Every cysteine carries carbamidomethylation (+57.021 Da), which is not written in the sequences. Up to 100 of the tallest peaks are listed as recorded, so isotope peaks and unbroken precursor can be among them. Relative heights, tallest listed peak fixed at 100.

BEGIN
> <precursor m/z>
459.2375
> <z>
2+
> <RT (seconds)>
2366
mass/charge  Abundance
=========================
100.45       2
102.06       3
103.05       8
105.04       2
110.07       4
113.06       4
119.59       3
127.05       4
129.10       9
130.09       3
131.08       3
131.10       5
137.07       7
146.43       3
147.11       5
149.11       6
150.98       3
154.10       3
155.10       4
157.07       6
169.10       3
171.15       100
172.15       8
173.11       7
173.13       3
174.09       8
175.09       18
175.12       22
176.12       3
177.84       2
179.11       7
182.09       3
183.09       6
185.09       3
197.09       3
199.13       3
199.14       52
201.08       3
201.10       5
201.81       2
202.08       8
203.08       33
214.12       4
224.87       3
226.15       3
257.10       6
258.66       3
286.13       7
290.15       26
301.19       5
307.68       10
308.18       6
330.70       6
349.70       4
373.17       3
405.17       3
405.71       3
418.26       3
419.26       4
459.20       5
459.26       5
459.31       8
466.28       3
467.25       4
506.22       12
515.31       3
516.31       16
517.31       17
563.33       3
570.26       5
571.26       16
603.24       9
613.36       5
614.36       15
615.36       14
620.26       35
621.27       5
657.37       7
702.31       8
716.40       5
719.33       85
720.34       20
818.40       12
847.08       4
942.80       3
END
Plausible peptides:
1. VVVNTDDR	0.99
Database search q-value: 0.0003
Neutral mass: 916.460 Da
Ions assigned:
* 175.12 = y1
* 290.15 = y2
* 405.17 = y3
* 506.22 = y4
* 620.26 = y5
* 719.33 = y6
* 818.40 = y7
* 199.14 = b2
* 603.24 = y5-NH3
* 702.31 = y6-NH3
* 171.15 = a2
* 214.12 = internal-VN
* 172.15 = a2 M+1
* 176.12 = y1 M+1
* 621.27 = y5 M+1
* 720.34 = y6 M+1

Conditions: organism=Physcomitrium patens. Sample conditions: material: protonema; treatment: high light; time: 1 h; mixed genotypes: wild type background (plastid roGFP2 sensor line) and gr1 knockout. The proteins were cleaved with trypsin. Setup: Q Exactive, HCD.